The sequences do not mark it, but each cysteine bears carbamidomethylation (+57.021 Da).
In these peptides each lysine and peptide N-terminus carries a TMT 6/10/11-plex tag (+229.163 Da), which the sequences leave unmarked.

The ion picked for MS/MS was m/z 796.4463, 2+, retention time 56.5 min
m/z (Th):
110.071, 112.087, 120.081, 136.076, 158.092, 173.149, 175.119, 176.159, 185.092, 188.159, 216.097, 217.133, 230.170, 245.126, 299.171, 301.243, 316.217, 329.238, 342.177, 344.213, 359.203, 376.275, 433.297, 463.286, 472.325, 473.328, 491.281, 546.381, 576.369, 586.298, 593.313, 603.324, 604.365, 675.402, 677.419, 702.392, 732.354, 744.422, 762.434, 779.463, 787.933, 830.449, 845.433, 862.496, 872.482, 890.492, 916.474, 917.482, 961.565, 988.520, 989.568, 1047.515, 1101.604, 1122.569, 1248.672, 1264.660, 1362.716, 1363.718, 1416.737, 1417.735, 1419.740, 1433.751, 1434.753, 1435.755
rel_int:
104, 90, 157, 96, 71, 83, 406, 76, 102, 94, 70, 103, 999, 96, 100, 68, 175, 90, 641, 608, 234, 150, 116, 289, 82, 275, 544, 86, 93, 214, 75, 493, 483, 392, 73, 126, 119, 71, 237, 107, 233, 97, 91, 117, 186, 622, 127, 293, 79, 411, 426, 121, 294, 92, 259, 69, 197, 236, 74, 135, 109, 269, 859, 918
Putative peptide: NFLASQVPFPSR
ID confidence: almost certain
Also possible: none
Molecular formula: C71[13C]4H115N18[15N]O19
Theoretical neutral mass: 1590.8721 Da
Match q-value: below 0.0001
Taxon: Mus musculus
Neutral mass: 1590.878 Da
Order taken from the database: P8-F9, P10-S11
Interpreted peaks: y1 (175.119) | y3 (359.203) | y5 (603.324) | y6 (702.392) | y7 (830.449) | y8 (917.482) | y9 (988.520) | y10 (1101.604) | y11 (1248.672) | b1 (344.213) | b2 (491.281) | b3 (604.365) | b4 (675.402) | b5 (762.434) | b6 (890.492) | b7 (989.568) | y1-NH3 (158.092) | y2-NH3 (245.126) | y3-NH3 (342.177) | y5-NH3 (586.298) | b5-H2O (744.422) | b6-H2O (872.482) | a1 (316.217) | a2 (463.286) | a3 (576.369) | a6 (862.496) | a7 (961.565) | precursor-NH3(2+) (787.933) | internal PS (185.092) | internal SQ (216.097) | imm. R-NH3 (112.087) | imm. F (120.081) | intact tag (230.170)

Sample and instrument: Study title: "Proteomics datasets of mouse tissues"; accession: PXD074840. The sample was obtained from Mus musculus. Experimental condition: strain: C57BL/6N; sex: male and female mixed in TMT set. The digestion used trypsin. The peptide ions were fragmented by HCD; the mass spectrometer was Orbitrap Exploris 240.